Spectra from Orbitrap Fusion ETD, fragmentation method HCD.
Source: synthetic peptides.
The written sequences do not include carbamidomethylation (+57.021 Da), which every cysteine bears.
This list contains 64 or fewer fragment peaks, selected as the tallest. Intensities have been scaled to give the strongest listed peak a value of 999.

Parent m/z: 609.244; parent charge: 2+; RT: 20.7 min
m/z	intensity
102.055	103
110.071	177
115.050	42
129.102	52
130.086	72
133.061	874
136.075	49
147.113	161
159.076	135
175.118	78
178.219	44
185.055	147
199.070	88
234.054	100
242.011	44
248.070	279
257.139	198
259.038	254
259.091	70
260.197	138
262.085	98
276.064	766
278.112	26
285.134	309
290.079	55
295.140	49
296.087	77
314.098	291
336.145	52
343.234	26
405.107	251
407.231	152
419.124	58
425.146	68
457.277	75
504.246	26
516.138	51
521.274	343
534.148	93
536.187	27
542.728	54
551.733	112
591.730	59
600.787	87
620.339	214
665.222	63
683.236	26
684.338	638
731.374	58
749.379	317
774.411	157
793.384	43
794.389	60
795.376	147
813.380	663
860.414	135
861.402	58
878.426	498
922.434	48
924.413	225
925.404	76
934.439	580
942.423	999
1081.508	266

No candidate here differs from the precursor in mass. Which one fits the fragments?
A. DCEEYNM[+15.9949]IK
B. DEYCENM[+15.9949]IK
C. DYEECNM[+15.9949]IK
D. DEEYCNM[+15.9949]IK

Which one? A, DCEEYNM[+15.9949]IK. Tally of matched b and y ions: 11 for A, 5 for B, 5 for C and 5 for D.

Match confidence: 0.99
Assigned peaks:
y7	942.423
b2	276.064
y6	813.380
y5	684.338
y7-CH4SO	878.426
y4	521.274
y6-CH4SO	749.379
a2	248.070
b3	405.107
y7-H2O	924.413
y5-CH4SO	620.339
y1	147.113
y3	407.231
y6-H2O	795.376
y2	260.197
y8²⁺	551.733
immonium E	102.055
NM[+15.9949] internal	262.085
b4	534.148
y7-NH3	925.404
y4-CH4SO	457.277
y1-NH3	130.086
EE internal	259.091
YNM[+15.9949] internal	425.146
CEE internal	419.124
CE internal	290.079
y8-H2O²⁺	542.728
y1-H2O	129.102
b4-H2O	516.138
immonium Y	136.075
YN internal	278.112
y4-NH3	504.246
y3-CH4SO	343.234